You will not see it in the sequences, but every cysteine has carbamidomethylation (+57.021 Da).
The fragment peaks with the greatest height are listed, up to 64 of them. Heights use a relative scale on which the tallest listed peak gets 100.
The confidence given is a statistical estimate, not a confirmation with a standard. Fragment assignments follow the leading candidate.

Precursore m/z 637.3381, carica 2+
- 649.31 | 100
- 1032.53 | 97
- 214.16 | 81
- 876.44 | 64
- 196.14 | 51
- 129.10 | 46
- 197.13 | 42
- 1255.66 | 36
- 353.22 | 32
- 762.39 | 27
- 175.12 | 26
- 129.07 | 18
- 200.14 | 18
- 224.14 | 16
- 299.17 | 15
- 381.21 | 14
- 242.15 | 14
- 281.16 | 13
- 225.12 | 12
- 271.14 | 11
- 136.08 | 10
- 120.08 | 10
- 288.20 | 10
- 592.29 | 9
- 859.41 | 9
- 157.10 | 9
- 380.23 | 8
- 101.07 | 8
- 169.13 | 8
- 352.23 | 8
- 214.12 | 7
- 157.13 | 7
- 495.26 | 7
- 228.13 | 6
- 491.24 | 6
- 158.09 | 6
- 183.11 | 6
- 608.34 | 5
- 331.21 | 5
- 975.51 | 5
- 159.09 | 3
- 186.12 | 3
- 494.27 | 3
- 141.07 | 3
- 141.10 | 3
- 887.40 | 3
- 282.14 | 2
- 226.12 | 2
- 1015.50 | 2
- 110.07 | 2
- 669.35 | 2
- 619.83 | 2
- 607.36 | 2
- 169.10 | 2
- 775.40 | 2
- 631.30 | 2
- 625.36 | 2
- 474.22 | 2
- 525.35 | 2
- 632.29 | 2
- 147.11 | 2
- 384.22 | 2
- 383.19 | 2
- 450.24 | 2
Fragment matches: 649.31 (y6) | 1032.53 (y10) | 214.16 (a2) | 876.44 (y8) | 129.10 (internal GV-CO) | 762.39 (y7) | 175.12 (y1) | 200.14 (internal NI-CO) | 224.14 (b2-H2O) | 299.17 (b3) | 381.21 (b4-NH3) | 242.15 (b2) | 281.16 (b3-H2O) | 225.12 (b2-NH3) | 271.14 (internal GVN) | 592.29 (y5) | 859.41 (y8-NH3) | 157.10 (internal GV) | 380.23 (b4-H2O) | 101.07 (a1) | 214.12 (internal VN) | 495.26 (b5-NH3) | 228.13 (internal NI) | 491.24 (y4) | 158.09 (y1-NH3) | 608.34 (b6-NH3) | 331.21 (y3) | 975.51 (y9) | 186.12 (internal VN-CO) | 494.27 (b5-H2O) | 282.14 (b3-NH3) | 1015.50 (y10-NH3) | 607.36 (b6-H2O) | 631.30 (y6-H2O) | 625.36 (b6) | 474.22 (y4-NH3) | 632.29 (y6-NH3) | 384.22 (internal IGVN)
ID: QIGVNIGTCGVR
Certainty: confident
Formula: C52H92N18O17S
Mass error: +0.6 ppm
Bond coverage: 9 of 11
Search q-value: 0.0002
Source protein: 4-aminobutyrate aminotransferase (BJF96_g9582, A0A2J8CPC2)
Location: 420-431
Precursor neutral mass: 1272.662 Da
Order not fixed by the main ion series: Q1-I2, G10-V11

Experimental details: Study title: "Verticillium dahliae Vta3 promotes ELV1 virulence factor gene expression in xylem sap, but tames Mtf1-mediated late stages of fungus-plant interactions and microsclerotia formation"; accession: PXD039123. The sample was obtained from Verticillium dahliae JR2. The study examines how the transcription factor Vta3 of the tomato wilt fungus Verticillium dahliae controls virulence genes and the regulator Mtf1. For proteomics, GFP-Trap pull-downs from the wild type, a free-GFP strain and a Vta3-GFP strain tested whether Mtf1 co-purifies with Vta3. Recorded for this sample: strain: JR2; material: mycelium; medium: potato dextrose medium; time: 5 days growth; extract: GFP-Trap pull-down eluate. The sample was digested using trypsin. Spectra were acquired on Q Exactive HF. Processing: isotope clusters collapsed and converted to charge 1; other peaks left as measured.